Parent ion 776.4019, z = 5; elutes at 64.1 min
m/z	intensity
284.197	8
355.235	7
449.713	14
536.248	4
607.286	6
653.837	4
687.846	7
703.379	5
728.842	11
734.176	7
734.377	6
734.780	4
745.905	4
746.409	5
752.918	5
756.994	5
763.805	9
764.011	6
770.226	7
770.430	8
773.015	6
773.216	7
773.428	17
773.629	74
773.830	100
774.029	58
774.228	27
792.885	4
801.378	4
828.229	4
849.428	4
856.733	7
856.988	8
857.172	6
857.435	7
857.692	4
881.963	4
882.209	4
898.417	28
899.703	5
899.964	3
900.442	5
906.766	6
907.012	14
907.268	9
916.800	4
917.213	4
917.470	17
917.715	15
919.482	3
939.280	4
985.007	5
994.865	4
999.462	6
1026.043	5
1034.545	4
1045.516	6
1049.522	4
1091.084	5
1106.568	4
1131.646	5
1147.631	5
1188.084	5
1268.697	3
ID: VLAAVYKALSDHHVYLEGTLLKPNM(ox)VTPGHAC(cam)TQK
Estimated confidence: 90%
Other candidates: none found
Chemical formula: C173H277N47O50S2 | Calculated mass: 3877.0019 Da | Precursor mass error: -7.4 ppm | Bonds covered: 17 of 34 | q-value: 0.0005 | Precursor neutral mass: 3876.973 Da
Peak labels:
mz,ion
898.417,y8
449.713,y8++
728.842,y13++
284.197,b3
773.216,precursor-NH3^5 isotope
355.235,b4
607.286,y5
999.462,y9
773.015,precursor-NH3^5
1026.043,b19-NH3++
703.379,b13++
985.007,y18++
1131.646,b11
752.918,b14++
1091.084,b20++
1147.631,b21++
1034.545,b19++
792.885,y14++
849.428,y15++
536.248,y4
1049.522,y19++
801.378,y7
1268.697,b12

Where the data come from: The origin of the sample is Mus musculus. Sample conditions: material: macrophages; treatment: lipopolysaccharide; extract: K-ε-GG ubiquitin remnant peptide enrichment. Proteins were digested with trypsin. The spectra come from Q Exactive, and fragmentation was by HCD.